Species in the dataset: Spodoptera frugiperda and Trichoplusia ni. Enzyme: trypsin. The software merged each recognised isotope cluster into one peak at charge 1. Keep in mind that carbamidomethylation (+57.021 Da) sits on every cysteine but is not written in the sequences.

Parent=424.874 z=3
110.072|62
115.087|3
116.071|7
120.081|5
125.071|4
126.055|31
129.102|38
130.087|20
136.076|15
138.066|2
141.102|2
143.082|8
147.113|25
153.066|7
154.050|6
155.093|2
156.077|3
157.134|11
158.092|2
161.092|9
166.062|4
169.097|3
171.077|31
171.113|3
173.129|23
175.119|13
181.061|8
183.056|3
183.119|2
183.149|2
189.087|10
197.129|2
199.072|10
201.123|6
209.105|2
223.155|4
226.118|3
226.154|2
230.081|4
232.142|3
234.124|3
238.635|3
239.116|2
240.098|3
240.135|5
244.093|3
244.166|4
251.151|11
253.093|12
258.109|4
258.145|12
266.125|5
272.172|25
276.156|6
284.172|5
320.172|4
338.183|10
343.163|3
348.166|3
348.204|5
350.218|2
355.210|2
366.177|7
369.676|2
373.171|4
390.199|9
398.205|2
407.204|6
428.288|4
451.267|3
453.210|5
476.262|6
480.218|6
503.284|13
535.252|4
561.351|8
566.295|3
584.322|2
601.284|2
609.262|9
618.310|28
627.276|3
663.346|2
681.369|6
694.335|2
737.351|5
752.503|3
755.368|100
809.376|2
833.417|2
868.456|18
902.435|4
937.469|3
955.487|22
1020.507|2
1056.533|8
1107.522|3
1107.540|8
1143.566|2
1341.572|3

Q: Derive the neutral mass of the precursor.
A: Neutral mass: 1271.600 Da; formula: (m/z − 1.00728) × 3.

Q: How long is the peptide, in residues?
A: Its length is 11 residues.

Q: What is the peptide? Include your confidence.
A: ESTSLHDLNEK
Match confidence: 99%
Competing matches: none

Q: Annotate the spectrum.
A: y1 at 147.11, y2 at 276.16, y3 at 390.20, y4 at 503.28, y5 at 618.31, y6 at 755.37, y7 at 868.46, y8 at 955.49, y9 at 1056.53, y10 at 1143.57, y1-H2O at 129.10, y1-NH3 at 130.09, y2-H2O at 258.15, y3-NH3 at 373.17, y5-NH3 at 601.28, y6-NH3++ at 369.68, y8-H2O at 937.47, b2-H2O at 199.07, a2 at 189.09, SL-CO internal at 173.13, SL internal at 201.12, LH-CO internal at 223.16, NE internal at 244.09, LH internal at 251.15, HD internal at 253.09, SLH-H2O internal at 320.17, SLH internal at 338.18, DLN internal at 343.16, LHD internal at 366.18, SLHD internal at 453.21, HDLN internal at 480.22, H immonium at 110.07